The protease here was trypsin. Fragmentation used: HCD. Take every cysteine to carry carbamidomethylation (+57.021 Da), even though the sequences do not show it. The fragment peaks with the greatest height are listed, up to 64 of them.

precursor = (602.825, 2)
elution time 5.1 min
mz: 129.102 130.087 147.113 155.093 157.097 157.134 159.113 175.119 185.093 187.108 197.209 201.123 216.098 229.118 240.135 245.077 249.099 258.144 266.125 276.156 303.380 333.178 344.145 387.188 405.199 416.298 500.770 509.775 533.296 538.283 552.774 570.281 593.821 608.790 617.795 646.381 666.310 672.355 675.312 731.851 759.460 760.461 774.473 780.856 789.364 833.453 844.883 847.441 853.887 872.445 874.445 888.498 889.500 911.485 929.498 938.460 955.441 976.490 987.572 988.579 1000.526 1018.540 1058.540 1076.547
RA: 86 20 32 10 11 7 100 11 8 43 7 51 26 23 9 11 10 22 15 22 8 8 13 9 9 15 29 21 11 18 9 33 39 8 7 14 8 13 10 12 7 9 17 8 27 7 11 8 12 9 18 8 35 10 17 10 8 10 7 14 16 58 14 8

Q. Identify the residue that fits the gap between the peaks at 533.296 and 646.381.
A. The gap comes to 113.085. The residue that fits is leucine or isoleucine (L/I), residue mass 113.084.

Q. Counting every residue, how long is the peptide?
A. 10 residues.

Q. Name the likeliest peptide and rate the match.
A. SVEDKLKEEK
Match confidence: 99%

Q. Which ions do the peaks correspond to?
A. 129.102 y1-H2O; 130.087 y1-NH3; 147.113 y1; 159.113 a2; 187.108 b2; 201.123 internal VE-CO; 229.118 internal VE; 245.077 internal ED; 258.144 y2-H2O; 276.156 y2; 344.145 internal VED; 387.188 y3-H2O; 405.199 y3; 500.770 y8-H2O^2; 509.775 y8^2; 533.296 y4; 593.821 parent-H2O^2; 646.381 y5; 672.355 b6; 774.473 y6; 889.500 y7; 911.485 b8-H2O; 929.498 b8; 1000.526 y8-H2O; 1018.540 y8; 1058.540 b9

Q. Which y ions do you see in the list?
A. y1, y2, y3, y4, y5, y6, y7 and y8.

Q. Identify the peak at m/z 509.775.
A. Peak at m/z 509.775, assigned y8^2: the last 8 residues (EDKLKEEK), charge 2+.

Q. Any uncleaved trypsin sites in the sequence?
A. Yes; the enzyme missed 2, after K5 and K7.